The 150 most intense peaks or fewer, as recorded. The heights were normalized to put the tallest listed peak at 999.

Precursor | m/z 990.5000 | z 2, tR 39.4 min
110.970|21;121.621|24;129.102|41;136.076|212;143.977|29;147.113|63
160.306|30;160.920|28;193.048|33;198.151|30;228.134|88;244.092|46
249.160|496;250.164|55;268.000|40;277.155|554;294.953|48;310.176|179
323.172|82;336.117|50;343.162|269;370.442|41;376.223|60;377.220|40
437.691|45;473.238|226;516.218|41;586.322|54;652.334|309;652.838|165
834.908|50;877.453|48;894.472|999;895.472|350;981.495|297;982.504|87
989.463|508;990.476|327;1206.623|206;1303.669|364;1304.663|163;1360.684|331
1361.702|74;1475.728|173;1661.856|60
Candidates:
#1 YIVQDGPPQSPPNIYYK via the M+1 peak: 0.90
Modifications: none; Bonds covered: 12 of 16; Protein match: Ephrin-B3 (EFNB3, Q15768); Location: 323-339; Order taken from the database: Y1-I2, P8-Q9, P11-N13
Peaks accounted for:
* 894.472 = y7
* 277.155 = b2
* 249.160 = a2
* 1303.669 = y11
* 895.472 = y7 iso1
* 1360.684 = y12
* 652.334 = y11 2+
* 981.495 = y8
* 343.162 = internal-VQD
* 473.238 = y3
* 136.076 = Imm-Y
* 1206.623 = y10
* 310.176 = y2
* 1475.728 = y13
* 652.838 = y11 2+ iso1
* 1304.663 = y11 iso1
* 228.134 = internal-VQ
* 982.504 = y8 iso1
* 323.172 = internal-PPQ
* 147.113 = y1
* 376.223 = b3
* 250.164 = a2 iso1
* 586.322 = y4
* 877.453 = y7-NH3
* 244.092 = internal-QD
* 129.102 = y1-H2O

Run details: Origin (species): Homo sapiens. Acquired with HCD fragmentation.